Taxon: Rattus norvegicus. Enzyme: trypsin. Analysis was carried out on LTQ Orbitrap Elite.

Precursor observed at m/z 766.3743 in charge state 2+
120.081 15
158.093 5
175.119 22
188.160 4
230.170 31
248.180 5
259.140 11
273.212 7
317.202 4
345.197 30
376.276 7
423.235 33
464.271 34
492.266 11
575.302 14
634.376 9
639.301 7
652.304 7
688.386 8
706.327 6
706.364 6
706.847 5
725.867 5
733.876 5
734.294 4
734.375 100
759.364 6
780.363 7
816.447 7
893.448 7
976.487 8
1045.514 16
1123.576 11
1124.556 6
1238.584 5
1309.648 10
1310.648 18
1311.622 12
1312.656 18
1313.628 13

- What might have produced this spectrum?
  1) [TMT6plex]-DFM[Oxidation]IQGGDFTR: 0.99

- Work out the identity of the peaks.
  734.38 [b4-18], 464.27 [a2], 423.24 [y3], 230.17 [cleaved tag], 345.20 [b1], 175.12 [y1], 1045.51 [b8-64], 120.08 [immonium F], 575.30 [b3-64], 259.14 [y2-17], 492.27 [b2], 688.39 [b4-64], 976.49 [y9-64], 816.45 [b5-64], 893.45 [y8], 639.30 [b3], 780.36 [y7], 652.30 [y6], 158.09 [y1-17], 317.20 [a1]